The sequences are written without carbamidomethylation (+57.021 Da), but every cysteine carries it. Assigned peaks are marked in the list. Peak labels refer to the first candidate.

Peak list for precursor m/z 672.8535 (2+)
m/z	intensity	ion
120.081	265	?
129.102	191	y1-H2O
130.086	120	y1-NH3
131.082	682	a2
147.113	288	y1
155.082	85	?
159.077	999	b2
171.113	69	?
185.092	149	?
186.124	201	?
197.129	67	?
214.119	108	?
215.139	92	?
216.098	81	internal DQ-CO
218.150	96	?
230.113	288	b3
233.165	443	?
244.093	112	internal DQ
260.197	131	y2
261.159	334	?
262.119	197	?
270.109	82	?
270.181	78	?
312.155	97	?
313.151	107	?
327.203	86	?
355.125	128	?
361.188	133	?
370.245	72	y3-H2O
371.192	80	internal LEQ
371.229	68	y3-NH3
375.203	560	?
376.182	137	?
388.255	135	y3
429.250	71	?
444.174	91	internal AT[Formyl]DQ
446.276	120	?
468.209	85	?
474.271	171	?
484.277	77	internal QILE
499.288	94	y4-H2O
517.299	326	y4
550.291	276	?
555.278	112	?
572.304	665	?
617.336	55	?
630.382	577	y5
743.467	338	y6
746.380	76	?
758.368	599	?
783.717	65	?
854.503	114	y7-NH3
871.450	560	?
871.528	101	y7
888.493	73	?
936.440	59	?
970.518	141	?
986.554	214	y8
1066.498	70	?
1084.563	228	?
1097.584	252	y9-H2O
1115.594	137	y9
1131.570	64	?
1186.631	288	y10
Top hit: SAAT[Formyl]DQILEQLK (90%)
Mods: formylation on T4; Elemental formula: C57H97N15O22; Calculated mass: 1343.6933 Da; Explained intensity: 46%; Measured neutral mass: 1343.692 Da

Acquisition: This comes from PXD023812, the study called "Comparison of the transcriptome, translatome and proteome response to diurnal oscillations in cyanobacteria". The sample originates from Synechocystis sp. PCC 6803 substr. GT-I. Bead-beating lysis in 8 M urea/TEAB, DTT/CAA reduction-alkylation, Lys-C then trypsin digestion, C18 Sep-Pak cleanup; nanoLC on 50 cm C18 column, 90 min gradient, Q Exactive HF data-dependent Top 8 acquisition. Conditions of this sample: strain: PCC 6803 substrain GT-I; material: cells; medium: BG-11; setting: turbidostat photobioreactor, artificial day-night light regime, 7% CO2. Digestion enzyme: trypsin. Instrument and fragmentation method: Q Exactive HF, HCD.